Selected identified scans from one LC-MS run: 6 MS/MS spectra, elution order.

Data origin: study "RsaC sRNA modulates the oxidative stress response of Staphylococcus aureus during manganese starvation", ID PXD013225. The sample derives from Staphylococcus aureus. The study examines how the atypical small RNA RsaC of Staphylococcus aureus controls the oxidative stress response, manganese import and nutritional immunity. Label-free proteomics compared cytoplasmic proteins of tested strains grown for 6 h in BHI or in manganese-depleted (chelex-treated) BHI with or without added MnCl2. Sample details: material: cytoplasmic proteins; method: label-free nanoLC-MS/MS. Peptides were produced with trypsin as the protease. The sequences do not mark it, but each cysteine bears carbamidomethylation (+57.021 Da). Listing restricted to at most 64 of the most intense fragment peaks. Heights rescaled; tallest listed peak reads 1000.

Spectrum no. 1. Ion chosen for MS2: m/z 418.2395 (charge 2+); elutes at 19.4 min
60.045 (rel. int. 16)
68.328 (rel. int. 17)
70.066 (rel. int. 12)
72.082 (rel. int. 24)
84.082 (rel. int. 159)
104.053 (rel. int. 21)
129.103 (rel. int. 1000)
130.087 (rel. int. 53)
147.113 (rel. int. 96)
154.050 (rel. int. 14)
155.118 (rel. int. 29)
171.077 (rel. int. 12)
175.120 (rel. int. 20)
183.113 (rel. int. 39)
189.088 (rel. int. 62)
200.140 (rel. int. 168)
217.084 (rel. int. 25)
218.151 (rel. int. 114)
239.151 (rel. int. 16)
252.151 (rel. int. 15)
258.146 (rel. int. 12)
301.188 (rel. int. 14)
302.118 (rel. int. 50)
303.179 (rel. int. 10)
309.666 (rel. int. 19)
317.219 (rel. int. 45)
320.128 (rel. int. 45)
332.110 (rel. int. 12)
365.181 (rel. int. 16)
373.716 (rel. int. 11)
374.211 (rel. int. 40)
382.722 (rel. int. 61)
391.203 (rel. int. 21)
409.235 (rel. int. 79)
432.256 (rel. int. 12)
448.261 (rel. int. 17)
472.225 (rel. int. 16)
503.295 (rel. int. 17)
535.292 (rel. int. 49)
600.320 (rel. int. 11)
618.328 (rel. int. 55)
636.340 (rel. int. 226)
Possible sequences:
  AKTSMVAK (confident, 99%)
PTMs: none
Protein: Small ribosomal subunit protein uS14B (rpsZ, P66411)
Fragment matches: 60.05 Imm-S, 72.08 Imm-V, 84.08 Imm-K-NH3, 104.05 Imm-M, 129.10 y1-H2O, 130.09 y1-NH3, 147.11 y1, 171.08 internal TS-H2O, 183.11 b2-NH3, 189.09 internal TS, 200.14 b2, 218.15 y2, 301.19 b3, 302.12 internal TSM-H2O, 309.67 b6^2, 317.22 y3, 320.13 internal TSM, 373.72 y7-H2O^2, 374.21 y7-NH3^2, 382.72 y7^2, 409.24 parent-H2O^2, 448.26 y4, 535.29 y5, 600.32 b6-H2O, 618.33 b6, 636.34 y6

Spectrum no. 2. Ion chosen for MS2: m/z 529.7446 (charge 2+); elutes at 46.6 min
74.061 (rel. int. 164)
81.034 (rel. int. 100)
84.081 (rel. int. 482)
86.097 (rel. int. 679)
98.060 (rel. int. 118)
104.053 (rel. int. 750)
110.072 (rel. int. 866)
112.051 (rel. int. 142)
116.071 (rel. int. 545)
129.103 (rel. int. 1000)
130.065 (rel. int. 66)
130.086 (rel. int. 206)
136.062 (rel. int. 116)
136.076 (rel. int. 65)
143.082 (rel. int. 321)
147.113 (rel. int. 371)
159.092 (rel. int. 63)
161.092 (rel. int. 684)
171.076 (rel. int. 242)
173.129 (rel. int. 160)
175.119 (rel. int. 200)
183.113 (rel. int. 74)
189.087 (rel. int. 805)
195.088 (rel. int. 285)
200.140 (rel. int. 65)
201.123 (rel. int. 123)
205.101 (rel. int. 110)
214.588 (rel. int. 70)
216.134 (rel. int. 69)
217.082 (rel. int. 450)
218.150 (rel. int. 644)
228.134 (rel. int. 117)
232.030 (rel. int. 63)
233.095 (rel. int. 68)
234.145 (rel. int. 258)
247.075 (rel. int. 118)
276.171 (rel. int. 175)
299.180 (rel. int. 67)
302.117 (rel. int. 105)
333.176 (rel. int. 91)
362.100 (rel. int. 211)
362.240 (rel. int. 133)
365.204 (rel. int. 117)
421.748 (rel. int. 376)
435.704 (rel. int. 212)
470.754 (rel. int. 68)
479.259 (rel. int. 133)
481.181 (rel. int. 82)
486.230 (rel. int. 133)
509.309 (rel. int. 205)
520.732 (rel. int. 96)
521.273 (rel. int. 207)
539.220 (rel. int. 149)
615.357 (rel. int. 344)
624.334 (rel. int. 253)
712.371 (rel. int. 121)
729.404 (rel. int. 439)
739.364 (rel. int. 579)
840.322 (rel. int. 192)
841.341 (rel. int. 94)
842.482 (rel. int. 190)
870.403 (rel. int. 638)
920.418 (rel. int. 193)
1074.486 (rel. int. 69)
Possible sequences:
  STMDDFKSK (confident, 99%)
PTMs: none
Protein: Alanine--tRNA ligase (alaS, P67010)
Fragment matches: 74.06 Imm-T, 84.08 Imm-K-NH3, 104.05 Imm-M, 129.10 y1-H2O, 130.09 y1-NH3, 147.11 y1, 161.09 a2, 171.08 b2-H2O, 189.09 b2, 216.13 y2-H2O, 234.15 y2, 302.12 b3-H2O, 362.10 internal MDD, 362.24 y3, 435.70 y7^2, 486.23 y8^2, 509.31 y4, 624.33 y5, 739.36 y6, 870.40 y7

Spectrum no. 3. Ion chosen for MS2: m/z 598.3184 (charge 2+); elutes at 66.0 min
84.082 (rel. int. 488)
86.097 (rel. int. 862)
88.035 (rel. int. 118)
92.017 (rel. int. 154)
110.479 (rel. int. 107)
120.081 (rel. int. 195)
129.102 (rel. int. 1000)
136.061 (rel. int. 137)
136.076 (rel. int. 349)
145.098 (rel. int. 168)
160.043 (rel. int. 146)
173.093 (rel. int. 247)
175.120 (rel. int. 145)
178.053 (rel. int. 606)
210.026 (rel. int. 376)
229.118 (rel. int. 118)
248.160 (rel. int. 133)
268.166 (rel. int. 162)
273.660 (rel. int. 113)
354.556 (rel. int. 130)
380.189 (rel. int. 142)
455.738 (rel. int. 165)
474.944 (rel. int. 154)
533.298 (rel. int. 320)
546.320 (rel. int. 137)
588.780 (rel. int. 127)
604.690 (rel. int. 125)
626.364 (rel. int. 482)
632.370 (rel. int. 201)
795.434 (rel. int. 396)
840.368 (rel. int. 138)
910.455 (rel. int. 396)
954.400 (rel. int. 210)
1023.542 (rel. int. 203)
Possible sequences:
  ATLDYVTERK (confident, 99%)
PTMs: none
Fragment matches: 84.08 Imm-K-NH3, 86.10 Imm-L/I, 129.10 y1-H2O, 136.08 Imm-Y, 145.10 a2, 173.09 b2, 268.17 b3-H2O, 455.74 y7^2, 533.30 y4, 632.37 y5, 795.43 y6, 910.46 y7, 1023.54 y8

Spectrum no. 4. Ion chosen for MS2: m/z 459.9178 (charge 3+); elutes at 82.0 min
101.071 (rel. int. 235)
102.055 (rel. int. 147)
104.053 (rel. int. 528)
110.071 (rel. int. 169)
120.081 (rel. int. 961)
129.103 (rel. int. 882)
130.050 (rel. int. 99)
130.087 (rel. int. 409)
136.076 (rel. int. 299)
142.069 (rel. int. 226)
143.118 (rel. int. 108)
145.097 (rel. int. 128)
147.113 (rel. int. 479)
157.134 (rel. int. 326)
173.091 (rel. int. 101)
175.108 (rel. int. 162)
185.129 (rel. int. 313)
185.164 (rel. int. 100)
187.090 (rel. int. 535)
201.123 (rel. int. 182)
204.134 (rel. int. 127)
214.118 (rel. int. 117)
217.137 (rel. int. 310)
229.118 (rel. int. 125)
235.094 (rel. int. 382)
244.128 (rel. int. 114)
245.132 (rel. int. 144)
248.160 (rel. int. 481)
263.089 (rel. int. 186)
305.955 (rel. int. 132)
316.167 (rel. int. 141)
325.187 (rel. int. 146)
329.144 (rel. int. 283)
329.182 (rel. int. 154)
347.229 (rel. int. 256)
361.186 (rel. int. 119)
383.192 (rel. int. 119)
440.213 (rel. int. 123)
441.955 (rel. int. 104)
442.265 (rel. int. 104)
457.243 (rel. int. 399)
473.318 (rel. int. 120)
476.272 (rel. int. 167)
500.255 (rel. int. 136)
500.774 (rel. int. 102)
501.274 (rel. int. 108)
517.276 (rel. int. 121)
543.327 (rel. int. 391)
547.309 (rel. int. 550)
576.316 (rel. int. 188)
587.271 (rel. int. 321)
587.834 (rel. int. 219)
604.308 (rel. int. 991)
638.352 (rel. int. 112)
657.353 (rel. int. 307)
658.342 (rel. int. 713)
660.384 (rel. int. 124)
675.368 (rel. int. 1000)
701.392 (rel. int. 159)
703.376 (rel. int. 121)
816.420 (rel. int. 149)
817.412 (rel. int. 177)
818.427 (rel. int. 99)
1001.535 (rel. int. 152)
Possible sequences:
  DKVNFVQAEVTK (confident, 99%)
PTMs: none
Protein: Type II NADH:quinone oxidoreductase (SAV0941, Q99VE0)
Fragment matches: 101.07 Imm-Q, 102.06 Imm-E, 120.08 Imm-F, 129.10 y1-H2O, 130.09 y1-NH3, 147.11 y1, 201.12 internal VT, 214.12 internal VN, 229.12 internal EV, 244.13 b2, 248.16 y2, 325.19 b3-H2O, 329.14 internal QAE, 329.18 y6-H2O^2, 347.23 y3, 361.19 internal VNF, 440.21 b4-NH3, 457.24 b4, 476.27 y4, 547.31 y5, 576.32 a5, 604.31 b5, 657.35 y6-H2O, 658.34 y6-NH3, 675.37 y6, 703.38 b6

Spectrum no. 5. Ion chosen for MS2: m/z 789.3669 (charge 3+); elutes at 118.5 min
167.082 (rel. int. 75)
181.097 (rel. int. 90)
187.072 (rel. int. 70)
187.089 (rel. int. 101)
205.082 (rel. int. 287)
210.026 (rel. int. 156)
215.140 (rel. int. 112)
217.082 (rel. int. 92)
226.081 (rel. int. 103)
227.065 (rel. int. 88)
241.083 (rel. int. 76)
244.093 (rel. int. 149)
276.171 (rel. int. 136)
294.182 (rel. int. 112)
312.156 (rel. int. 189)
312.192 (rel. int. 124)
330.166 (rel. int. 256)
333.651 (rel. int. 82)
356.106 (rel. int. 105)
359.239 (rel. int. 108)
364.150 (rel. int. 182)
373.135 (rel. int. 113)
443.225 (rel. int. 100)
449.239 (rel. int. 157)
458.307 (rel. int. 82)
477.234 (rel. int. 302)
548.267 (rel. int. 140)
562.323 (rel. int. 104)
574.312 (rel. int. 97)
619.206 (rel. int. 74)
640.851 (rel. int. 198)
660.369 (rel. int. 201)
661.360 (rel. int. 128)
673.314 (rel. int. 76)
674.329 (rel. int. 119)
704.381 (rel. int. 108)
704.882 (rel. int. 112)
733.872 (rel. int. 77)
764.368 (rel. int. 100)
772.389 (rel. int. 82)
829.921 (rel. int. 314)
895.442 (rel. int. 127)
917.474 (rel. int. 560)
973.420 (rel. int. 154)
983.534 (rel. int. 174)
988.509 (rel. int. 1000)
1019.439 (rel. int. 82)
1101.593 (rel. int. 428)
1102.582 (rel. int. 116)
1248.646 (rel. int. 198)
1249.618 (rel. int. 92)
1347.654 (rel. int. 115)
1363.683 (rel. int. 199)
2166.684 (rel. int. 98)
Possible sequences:
  NAKETEDGQFKVPTIMNEEDA (probable, 90%)
PTMs: none
Fragment matches: 187.07 y2-H2O, 205.08 y2, 443.23 b4, 673.31 b6, 674.33 b12^2, 764.37 b14-H2O^2, 829.92 b15^2, 895.44 b16^2, 973.42 b9, 1019.44 y9, 1347.65 b12

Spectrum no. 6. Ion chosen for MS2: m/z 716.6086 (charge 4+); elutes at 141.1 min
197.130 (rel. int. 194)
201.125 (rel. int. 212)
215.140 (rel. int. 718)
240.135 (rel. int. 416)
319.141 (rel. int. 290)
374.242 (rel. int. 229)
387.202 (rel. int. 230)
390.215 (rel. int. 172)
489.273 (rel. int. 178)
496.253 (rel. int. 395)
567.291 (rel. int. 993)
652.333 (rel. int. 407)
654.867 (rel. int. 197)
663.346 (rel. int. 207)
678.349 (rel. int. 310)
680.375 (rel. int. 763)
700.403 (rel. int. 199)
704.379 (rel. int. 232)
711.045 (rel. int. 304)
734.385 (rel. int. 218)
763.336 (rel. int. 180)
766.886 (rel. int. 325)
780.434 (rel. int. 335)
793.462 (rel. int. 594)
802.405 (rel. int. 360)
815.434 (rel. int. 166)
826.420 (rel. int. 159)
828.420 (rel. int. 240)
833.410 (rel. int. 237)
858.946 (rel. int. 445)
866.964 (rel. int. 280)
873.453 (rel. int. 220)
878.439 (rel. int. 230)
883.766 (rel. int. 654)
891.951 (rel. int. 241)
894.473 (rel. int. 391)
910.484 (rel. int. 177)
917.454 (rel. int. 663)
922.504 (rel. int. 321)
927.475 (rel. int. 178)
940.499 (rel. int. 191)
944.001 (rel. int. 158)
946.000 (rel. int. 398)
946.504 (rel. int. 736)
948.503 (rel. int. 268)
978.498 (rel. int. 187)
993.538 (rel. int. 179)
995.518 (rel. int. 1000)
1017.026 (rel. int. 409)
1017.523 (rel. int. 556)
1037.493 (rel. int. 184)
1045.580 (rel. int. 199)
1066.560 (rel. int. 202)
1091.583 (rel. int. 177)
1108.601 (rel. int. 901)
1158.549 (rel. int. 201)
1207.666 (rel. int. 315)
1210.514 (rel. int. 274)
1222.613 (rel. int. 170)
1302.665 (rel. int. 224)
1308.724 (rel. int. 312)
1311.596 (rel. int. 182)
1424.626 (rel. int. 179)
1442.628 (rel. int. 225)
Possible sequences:
  LTGDSEEVHIDDLMTVITNKYDNLK (confident, 99%)
PTMs: none
Protein: Proline--tRNA ligase (proS, Q99UK9)
Fragment matches: 197.13 b2-H2O, 201.13 internal TV, 215.14 b2, 374.24 y3, 489.27 y4, 652.33 y5, 654.87 y11^2, 678.35 y17^3, 780.43 y6, 826.42 y21^3, 883.77 y23^3, 891.95 y15^2, 894.47 y7, 917.45 y24^3, 948.50 y16^2, 978.50 y8-NH3, 995.52 y8, 1017.03 y17^2, 1017.52 y17^2 13C, 1066.56 y18^2, 1091.58 y9-NH3, 1108.60 y9, 1207.67 y10, 1308.72 y11, 1311.60 b12, 1424.63 b13
Probably co-isolated: EKANELLKDNAELIASFSR, charge 3, m/z 716.72; its peaks: 496.25 y4, 567.29 y5, 680.38 y6, 793.46 y7, 922.50 y8, 993.54 y9, 1222.61 y11